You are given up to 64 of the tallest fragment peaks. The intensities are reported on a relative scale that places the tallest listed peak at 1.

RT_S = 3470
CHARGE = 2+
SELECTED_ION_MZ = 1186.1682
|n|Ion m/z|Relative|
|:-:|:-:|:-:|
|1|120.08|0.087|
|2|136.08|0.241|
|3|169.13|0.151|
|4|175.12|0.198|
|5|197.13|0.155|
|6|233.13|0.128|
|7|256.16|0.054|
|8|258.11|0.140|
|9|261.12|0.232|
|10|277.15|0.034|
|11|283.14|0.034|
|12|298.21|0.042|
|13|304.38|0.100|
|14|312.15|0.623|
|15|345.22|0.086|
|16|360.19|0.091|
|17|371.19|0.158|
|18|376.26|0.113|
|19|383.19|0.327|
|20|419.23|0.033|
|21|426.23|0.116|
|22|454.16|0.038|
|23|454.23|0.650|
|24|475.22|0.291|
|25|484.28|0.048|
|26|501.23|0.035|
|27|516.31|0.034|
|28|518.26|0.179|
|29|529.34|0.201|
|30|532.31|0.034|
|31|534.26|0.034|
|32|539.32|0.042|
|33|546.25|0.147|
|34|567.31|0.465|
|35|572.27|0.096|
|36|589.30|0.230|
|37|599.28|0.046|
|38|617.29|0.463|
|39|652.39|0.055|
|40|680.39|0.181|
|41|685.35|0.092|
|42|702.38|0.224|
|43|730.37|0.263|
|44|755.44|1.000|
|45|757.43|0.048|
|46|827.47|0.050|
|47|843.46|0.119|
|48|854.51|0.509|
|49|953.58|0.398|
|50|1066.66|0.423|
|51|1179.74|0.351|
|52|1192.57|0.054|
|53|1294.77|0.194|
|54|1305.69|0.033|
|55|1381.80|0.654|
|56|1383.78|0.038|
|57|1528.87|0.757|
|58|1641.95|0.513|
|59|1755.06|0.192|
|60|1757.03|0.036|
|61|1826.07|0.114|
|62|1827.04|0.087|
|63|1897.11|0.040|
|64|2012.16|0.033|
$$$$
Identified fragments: y1+ +R 175.12, y3+ +GI 345.22, y5+ +AL 529.34, y7+ +PE 755.44, y8+ +V 854.51, y9+ +V 953.58, y10+ +L 1066.66, y11+ +I 1179.74, y12+ +D 1294.77, y13+ +S 1381.80, y14+ +F 1528.87, y15+ +L 1641.95, y16+ +I 1755.06, y17+ +A 1826.07, y18+ +A 1897.11, b2+ +YP 261.12, b3+ +V 360.19, b4+ +D 475.22, b5+ +A 546.25, b6+ +A 617.29, b7+ +I 730.37, b8+ +L 843.46, b11+ +FSD 1192.57, b6-H2O+ 599.28, a2+ 233.13, a5+ 518.26, a6+ 589.30, a7+ 702.38, internal PV-CO 169.13, internal PV 197.13, internal AAI 256.16, internal DAA 258.11, internal AIL 298.21, internal PVD 312.15, internal DAAI 371.19, internal PVDA 383.19, internal PVDAA 454.23, internal PVDAAI 567.31, imm(F) 120.08, imm(Y) 136.08
Sequence: YPVDAAILFSDILVVPEALGIR - 0.99
Modified residues: none | Formula: C112H179N25O31 | Theoretical neutral mass: 2370.3199 Da | Mass error: +0.8 ppm | Explained intensity: 89% | Bond coverage: 17 of 21 | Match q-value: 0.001 | Precursor neutral mass: 2370.322 Da | Order not fixed by the main ion series: Y1-P2, P16-E17, A18-L19, G20-I21

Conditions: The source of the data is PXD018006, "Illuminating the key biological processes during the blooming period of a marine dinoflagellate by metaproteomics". The sample originates from Prorocentrum donghaiense. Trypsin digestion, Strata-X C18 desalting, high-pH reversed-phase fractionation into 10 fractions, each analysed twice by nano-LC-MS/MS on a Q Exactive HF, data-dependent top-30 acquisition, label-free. Conditions of this sample: material: cells (field phytoplankton); setting: coastal sea, dinoflagellate bloom area; extract: tryptic peptides, high-pH reversed-phase fraction. The proteins were cleaved with trypsin. Mass spectrometer: Q Exactive HF. Fragmentation method: HCD.